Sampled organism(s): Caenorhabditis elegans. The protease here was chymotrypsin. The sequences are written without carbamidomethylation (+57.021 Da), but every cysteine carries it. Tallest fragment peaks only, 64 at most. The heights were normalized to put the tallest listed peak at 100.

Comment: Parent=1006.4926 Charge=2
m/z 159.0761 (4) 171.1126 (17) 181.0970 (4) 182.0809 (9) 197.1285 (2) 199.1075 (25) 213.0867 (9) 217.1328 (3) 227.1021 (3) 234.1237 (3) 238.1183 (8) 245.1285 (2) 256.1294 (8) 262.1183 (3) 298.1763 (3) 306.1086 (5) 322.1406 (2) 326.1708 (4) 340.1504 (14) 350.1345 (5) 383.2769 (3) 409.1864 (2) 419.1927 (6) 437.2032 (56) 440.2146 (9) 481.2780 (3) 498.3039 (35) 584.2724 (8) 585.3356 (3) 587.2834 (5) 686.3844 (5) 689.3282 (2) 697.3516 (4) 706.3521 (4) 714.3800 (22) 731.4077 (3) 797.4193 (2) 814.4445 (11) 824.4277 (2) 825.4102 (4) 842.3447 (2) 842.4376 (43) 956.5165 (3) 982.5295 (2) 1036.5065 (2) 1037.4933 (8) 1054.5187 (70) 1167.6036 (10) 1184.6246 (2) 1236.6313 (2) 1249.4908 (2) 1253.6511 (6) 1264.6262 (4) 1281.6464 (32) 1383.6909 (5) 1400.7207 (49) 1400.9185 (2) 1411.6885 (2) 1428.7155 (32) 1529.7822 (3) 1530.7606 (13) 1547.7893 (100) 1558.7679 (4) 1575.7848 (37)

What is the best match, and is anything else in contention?
RILDSEQPDINFFPTGY - 0.99

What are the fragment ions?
{"y1": 182.08, "y3": 340.15, "y4": 437.20, "y5": 584.27, "b3": 383.28, "b4": 498.30, "b5": 585.34, "b6": 714.38, "b7": 842.44, "b9": 1054.52, "b10": 1167.60, "b11": 1281.65, "b12": 1428.72, "b13": 1575.78, "y3-H2O": 322.14, "y4-H2O": 419.19, "b4-NH3": 481.28, "b6-NH3": 697.35, "b7-H2O": 824.43, "b7-NH3": 825.41, "b9-H2O": 1036.51, "b9-NH3": 1037.49, "b11-NH3": 1264.63, "b12-NH3": 1411.69, "b12-NH3++": 706.35, "b13-NH3": 1558.77, "a6": 686.38, "a7": 814.44, "a11": 1253.65, "a12": 1400.72, "a13": 1547.79, "TG internal": 159.08, "PT-CO internal": 171.11, "PT-H2O internal": 181.10, "PT internal": 199.11, "PD internal": 213.09, "FP-CO internal": 217.13, "NF-CO internal": 234.12, "PTG-H2O internal": 238.12, "FP internal": 245.13, "PTG internal": 256.13, "NF internal": 262.12, "PDI internal": 326.17, "NFF internal": 409.19, "PDIN internal": 440.21, "PDINF internal": 587.28}

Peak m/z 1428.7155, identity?
m/z 1428.7155 corresponds to b12, i.e. the first 12 residues (RILDSEQPDINF), charge 1+.

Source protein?
FAD-dependent oxidoreductase domain-containing protein 1 (CELE_M04B2.4, Q21504), residues 172 to 188.